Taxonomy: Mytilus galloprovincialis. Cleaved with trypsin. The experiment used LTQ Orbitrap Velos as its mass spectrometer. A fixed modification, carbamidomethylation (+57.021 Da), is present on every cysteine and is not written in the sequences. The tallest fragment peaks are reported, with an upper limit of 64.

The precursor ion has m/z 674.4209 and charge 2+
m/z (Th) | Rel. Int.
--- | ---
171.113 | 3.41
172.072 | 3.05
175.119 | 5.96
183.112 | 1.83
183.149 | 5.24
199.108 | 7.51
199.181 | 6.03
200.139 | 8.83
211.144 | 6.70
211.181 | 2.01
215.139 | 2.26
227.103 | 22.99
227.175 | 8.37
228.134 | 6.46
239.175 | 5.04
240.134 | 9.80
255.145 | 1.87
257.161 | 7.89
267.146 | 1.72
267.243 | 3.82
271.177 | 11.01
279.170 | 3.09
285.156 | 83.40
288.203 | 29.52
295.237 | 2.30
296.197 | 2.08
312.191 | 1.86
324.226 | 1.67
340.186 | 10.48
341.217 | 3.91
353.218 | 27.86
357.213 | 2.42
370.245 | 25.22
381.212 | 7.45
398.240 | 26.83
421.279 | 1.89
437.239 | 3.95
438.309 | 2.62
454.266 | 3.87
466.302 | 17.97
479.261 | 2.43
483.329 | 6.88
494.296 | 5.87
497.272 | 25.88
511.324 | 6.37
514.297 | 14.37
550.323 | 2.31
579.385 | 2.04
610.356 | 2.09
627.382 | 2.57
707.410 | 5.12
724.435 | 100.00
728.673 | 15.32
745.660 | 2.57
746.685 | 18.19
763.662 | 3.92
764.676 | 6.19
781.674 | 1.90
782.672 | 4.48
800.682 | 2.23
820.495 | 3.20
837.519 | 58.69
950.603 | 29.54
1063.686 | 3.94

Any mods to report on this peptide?
No, none.

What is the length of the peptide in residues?
12 residues long.

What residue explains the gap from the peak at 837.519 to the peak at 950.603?
The distance between the peaks is 113.084, which fits the residue mass of leucine or isoleucine (L/I), 113.084.

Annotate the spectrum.
175.119 [y1 +R], 288.203 [y2 +I], 514.297 [y4 +PE], 627.382 [y5 +L], 724.435 [y6 +P], 837.519 [y7 +I], 950.603 [y8 +I], 1063.686 [y9 +L], 171.113 [b2 +LG], 285.156 [b3 +N], 398.240 [b4 +L], 511.324 [b5 +I], 271.177 [y2-NH3], 497.272 [y4-NH3], 610.356 [y5-NH3], 707.410 [y6-NH3], 820.495 [y7-NH3], 267.146 [b3-H2O], 381.212 [b4-NH3], 494.296 [b5-NH3], 257.161 [a3], 370.245 [a4], 483.329 [a5], 172.072 [int(GN)], 183.149 [int(IP-CO)], 199.108 [int(PE-CO)], 199.181 [int(LI-CO)], 200.139 [int(NL-CO)], 211.144 [int(IP)], 227.103 [int(PE)], 227.175 [int(LI)], 228.134 [int(NL)], 324.226 [int(IIP)], 340.186 [int(LPE)], 341.217 [int(NLI)], 421.279 [int(IPLP)], 437.239 [int(PLPE)], 550.323 [int(PLPEI)]

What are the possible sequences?
LGNLIIPLPEIR
Confidence: almost certain, 99%

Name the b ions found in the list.
b2, b3, b4 and b5.

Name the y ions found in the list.
y1, y2, y4, y5, y6, y7, y8 and y9.

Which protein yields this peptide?
Heat shock 70 kDa protein (MGAL_10B050492, A0A8B6ET28), residues 529 to 540 (not unique: other genes encoding it, 1).